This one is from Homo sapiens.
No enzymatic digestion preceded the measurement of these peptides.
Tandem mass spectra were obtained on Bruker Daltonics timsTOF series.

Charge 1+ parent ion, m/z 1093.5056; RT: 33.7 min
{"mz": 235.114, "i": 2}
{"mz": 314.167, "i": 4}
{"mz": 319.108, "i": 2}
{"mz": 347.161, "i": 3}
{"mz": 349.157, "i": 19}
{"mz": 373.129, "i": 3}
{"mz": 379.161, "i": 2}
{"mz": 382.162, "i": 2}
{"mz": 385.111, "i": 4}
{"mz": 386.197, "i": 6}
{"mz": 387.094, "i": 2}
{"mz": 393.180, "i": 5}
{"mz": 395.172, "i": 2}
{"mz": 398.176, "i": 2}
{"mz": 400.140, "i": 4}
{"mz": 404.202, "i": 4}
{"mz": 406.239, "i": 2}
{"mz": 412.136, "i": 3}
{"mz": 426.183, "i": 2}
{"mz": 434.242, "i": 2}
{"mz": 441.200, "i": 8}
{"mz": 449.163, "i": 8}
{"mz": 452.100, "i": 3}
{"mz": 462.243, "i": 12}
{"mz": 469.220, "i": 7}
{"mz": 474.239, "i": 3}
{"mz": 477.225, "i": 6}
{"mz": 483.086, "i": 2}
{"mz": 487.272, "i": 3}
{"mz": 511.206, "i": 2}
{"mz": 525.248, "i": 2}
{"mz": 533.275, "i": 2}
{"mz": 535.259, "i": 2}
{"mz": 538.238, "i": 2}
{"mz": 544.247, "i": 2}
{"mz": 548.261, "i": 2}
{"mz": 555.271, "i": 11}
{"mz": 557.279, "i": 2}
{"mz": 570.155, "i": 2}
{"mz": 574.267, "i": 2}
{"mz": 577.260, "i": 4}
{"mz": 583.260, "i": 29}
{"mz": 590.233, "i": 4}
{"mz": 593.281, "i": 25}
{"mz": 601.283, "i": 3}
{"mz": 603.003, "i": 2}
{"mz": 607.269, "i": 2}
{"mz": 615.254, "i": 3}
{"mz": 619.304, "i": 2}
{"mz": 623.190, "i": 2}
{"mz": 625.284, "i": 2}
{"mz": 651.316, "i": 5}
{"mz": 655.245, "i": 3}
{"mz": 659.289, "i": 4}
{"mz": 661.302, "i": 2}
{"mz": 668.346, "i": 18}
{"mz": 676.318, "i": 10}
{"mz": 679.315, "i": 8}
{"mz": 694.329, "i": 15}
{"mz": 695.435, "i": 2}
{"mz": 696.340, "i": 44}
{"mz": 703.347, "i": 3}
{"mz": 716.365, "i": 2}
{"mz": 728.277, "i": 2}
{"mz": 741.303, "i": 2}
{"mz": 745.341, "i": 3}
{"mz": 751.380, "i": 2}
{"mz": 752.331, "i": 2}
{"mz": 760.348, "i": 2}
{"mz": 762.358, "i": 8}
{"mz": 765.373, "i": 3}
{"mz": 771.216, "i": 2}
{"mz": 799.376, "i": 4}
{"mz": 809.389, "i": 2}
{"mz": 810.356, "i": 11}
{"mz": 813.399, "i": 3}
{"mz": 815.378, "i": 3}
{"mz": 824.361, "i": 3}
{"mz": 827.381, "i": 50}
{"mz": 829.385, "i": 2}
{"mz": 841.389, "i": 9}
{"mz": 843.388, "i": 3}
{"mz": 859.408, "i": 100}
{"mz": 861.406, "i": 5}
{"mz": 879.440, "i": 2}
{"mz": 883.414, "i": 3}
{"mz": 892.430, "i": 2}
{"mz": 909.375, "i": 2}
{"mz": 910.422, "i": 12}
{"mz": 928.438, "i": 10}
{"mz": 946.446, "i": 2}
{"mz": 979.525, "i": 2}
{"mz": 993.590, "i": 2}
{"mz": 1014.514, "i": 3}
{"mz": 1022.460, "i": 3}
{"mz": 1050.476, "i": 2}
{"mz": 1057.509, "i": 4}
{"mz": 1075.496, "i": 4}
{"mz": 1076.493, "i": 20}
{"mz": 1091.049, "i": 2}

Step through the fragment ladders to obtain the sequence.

For precursor m/z 1093.5056 and charge 1+: neutral mass 1092.498 Da.

The y ladder begins at 19.018 (water plus a proton) and is read from the C-terminus:
y(n) 398.176: +379.158 = an unassigned stretch
y(n) 625.284: +227.108 = a gap, perhaps L/I + N, or Q + V
y(n) 762.358: +137.074 = H
y(n) 859.408: +97.050 = P
y(n) 1022.460: +163.052 = Y
Spacing between the final y ion and MH+: 71.05 = A

b series, N-terminal end first, starting from the mass of a proton (1.007):
b2 235.114: +234.107 = a gap, perhaps A + Y, or F + S, or H + P
b4 469.220: +234.106 = a gap, perhaps A + Y, or F + S, or H + P
b5 583.260: +114.040 = N
b6 696.340: +113.080 = L/I
b7 827.381: +131.041 = M
b8 928.438: +101.057 = T
Remaining mass between the last b ion and MH+ - H2O: 147.06 = F

The spectrum is assigned to AYPHNLMTF, calculated mass 1092.506 Da. The ladders do not distinguish L from I.

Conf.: secure
Assigned peaks: 398.176 y3, 625.284 y5, 762.358 y6, 859.408 y7, 1022.460 y8, 235.114 b2, 469.220 b4, 583.260 b5, 696.340 b6, 827.381 b7, 928.438 b8, 607.269 y5-H2O, 745.341 y6-NH3, 841.389 y7-H2O, 679.315 b6-NH3, 809.389 b7-H2O, 810.356 b7-NH3, 910.422 b8-H2O, 555.271 a5, 668.346 a6, 1075.496 precursor-H2O, 1076.493 precursor-NH3, 349.157 internal PHN, 462.243 internal PHNL, 593.281 internal PHNLM, 694.329 internal PHNLMT